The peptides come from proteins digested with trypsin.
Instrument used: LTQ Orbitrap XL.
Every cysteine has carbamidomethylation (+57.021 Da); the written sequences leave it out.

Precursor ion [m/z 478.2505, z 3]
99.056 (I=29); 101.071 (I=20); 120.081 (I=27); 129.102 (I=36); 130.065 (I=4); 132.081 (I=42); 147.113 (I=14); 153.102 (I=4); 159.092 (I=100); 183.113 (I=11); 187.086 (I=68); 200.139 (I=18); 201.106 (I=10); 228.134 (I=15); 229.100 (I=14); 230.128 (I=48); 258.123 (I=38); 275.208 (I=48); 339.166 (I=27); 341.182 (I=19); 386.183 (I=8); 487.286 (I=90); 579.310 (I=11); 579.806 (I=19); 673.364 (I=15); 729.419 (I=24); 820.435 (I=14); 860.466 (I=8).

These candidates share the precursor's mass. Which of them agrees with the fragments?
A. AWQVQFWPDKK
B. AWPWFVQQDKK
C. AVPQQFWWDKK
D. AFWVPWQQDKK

Answer A: AWQVQFWPDKK. The b and y ion matches total 7 for A, 3 for B, 2 for C and 2 for D.

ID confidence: high
Fragment matches:
- y1 +K, 147.11
- y2 +K, 275.21
- y4 +PD, 487.29
- y5 +W, 673.36
- y6 +F, 820.44
- b2 +AW, 258.12
- b3 +Q, 386.18
- y1-H2O, 129.10
- y9-H2O++, 579.31
- y9-NH3++, 579.81
- a2, 230.13
- int(QV-CO), 200.14
- int(QV), 228.13
- int(PDK), 341.18
- imm. Q, 101.07
- imm. F, 120.08
- imm. W, 159.09